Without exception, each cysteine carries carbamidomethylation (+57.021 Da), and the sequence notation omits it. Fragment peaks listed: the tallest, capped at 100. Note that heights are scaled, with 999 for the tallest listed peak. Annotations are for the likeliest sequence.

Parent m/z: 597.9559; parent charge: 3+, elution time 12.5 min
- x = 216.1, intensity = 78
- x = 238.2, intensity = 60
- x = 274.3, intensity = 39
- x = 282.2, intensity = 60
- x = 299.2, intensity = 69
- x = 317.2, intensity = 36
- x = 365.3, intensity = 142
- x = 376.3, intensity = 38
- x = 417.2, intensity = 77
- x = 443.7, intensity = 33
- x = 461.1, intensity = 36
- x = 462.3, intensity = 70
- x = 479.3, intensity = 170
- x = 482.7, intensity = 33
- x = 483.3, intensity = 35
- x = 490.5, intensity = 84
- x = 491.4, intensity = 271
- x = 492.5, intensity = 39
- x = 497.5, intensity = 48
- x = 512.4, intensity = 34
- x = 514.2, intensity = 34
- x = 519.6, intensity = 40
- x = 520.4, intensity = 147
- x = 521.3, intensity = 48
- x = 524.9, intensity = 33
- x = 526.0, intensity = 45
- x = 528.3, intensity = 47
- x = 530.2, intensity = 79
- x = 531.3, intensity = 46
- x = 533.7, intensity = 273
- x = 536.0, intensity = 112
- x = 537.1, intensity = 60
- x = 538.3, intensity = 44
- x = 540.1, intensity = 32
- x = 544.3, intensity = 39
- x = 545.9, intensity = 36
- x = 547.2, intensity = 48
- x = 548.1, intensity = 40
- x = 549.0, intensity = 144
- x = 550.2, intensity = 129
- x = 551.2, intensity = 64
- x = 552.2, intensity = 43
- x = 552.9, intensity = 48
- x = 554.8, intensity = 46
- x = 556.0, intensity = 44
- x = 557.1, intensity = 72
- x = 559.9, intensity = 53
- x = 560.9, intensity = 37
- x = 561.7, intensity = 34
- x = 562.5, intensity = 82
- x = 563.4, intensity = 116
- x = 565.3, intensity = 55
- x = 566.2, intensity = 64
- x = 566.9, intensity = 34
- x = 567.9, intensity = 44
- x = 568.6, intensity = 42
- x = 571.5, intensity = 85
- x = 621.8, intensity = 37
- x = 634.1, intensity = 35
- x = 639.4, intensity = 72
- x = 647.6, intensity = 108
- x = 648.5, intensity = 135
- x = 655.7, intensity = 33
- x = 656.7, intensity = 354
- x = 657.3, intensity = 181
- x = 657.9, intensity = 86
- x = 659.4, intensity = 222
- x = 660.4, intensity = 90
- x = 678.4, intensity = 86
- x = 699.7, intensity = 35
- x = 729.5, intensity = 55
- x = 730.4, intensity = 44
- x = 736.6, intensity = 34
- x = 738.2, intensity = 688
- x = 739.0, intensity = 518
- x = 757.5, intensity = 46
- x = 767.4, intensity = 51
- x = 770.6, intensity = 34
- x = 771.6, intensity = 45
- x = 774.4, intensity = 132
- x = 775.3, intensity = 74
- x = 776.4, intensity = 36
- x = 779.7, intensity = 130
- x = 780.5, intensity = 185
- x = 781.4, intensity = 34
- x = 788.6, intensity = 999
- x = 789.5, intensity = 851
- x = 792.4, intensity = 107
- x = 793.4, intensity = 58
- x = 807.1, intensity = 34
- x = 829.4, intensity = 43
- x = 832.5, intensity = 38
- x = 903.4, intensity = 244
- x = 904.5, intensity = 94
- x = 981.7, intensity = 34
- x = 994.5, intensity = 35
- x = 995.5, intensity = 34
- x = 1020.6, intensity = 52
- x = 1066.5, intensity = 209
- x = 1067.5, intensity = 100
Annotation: b2 216.1, b3 317.2, y3 365.3, y4 479.3, y9 2+ 491.4, y10 2+ or b10-H2O 2+ 549.0, b12-H2O 2+ or y12-NH3 2+ 648.5, y12 2+ 656.7, y6 678.4, y13 2+ 738.2, y7-H2O 774.4, y7-H2O isotope 775.3, y14 2+ 788.6, y7 792.4, y9 981.7
Putative peptide: SQTYESDGK(+4)NQANPSR(+6), near certain
Mods: a SILAC label on K9 and a heavy SILAC label on R16
Chemical formula: C65[13C]6H108[2H]4N24O30
Explained intensity: 33%
Bond coverage: 8 of 15
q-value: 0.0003
Protein match: Disintegrin and metalloproteinase domain-containing protein 9 (ADAM9, Q13443)
Residues: 733-748
Taxon: Homo sapiens
Neutral mass: 1790.846 Da
Order taken from the database: S1-Q2, E5-D7, G8-K9, Q11-A12, P14-R16

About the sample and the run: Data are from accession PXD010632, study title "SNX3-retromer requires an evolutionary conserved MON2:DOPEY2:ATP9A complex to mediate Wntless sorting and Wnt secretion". Origin (species): Homo sapiens. The sample: strain: RPE-1; material: cell lysate; extract: GFP nanotrap immunoprecipitation; silac channels: GFP (light), GFP-SNX3 (medium), GFP-SNX12 (heavy). Protein digestion was performed with trypsin. Tandem mass spectra were obtained on LTQ Orbitrap Velos by means of CID fragmentation. MS2 resolution: low (0.5 m/z tolerance).